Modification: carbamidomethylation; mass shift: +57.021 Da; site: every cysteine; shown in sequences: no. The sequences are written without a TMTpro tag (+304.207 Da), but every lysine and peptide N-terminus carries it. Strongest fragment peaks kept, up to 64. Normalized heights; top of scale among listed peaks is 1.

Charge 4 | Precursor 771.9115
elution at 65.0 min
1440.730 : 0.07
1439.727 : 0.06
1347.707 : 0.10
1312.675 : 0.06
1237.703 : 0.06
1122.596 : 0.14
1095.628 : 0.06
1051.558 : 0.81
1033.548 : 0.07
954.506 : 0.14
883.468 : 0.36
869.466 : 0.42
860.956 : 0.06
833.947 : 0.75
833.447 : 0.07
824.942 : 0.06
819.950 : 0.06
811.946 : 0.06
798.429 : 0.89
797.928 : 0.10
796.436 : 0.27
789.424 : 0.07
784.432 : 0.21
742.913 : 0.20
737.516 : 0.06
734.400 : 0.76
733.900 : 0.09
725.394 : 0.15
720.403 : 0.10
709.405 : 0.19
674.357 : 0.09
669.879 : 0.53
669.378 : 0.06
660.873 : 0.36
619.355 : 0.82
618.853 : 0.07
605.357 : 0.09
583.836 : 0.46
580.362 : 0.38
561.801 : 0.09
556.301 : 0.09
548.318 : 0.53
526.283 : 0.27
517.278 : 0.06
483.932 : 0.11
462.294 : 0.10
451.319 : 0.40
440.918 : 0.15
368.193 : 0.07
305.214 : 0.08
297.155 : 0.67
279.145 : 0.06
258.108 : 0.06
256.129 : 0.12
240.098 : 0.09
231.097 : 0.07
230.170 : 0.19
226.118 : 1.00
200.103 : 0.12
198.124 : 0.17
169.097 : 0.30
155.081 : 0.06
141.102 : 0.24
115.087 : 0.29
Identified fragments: 451.319 y1 +K, 580.362 y2 +E, 709.405 y3 +E, 796.436 y4 +S, 883.468 y5 +S, 954.506 y6 +A, 1051.558 y7 +P, 526.283 y7^2, 1122.596 y8 +A, 561.801 y8^2, 1347.707 y10 +PQ, 674.357 y10^2, 737.516 b1 +K, 462.294 b3^2 +GE, 1095.628 b5 +GD, 548.318 b5^2, 583.836 b6^2 +A, 1237.703 b7 +A, 619.355 b7^2, 669.879 b8^2 +T, 734.400 b9^2 +E, 798.429 b10^2 +Q, 833.947 b11^2 +A, 869.466 b12^2 +A, 1033.548 y7-18, 517.278 y7-18^2, 660.873 b8-18^2, 725.394 b9-18^2, 789.424 b10-18^2, 824.942 b11-18^2, 860.956 b12-17^2, 141.102 internal AP-28, 169.097 internal AP, 198.124 internal PQ-28, 200.103 internal QA, 226.118 internal PQ, 231.097 internal TE, 240.098 internal EQ-18, 256.129 internal PAS, 258.108 internal EQ, 297.155 internal APQ, 368.193 internal QAAP, 305.214 cleaved tag
Candidates, best first: {"KGEGDAATEQAAPQAPASSEEK": "99%"}
Mods: only the fixed ones
Explained intensity: 85%
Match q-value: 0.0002
Protein match: Neuromodulin (GAP43, P17677)
Residues: 113-134
Organism: Homo sapiens
Order not shown by the fragments: G2-E3, G4-D5, P13-Q14

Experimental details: organism=Homo sapiens. Digestion of the proteins employed trypsin. The peptide ions were fragmented by HCD; the mass spectrometer was Orbitrap Exploris 480.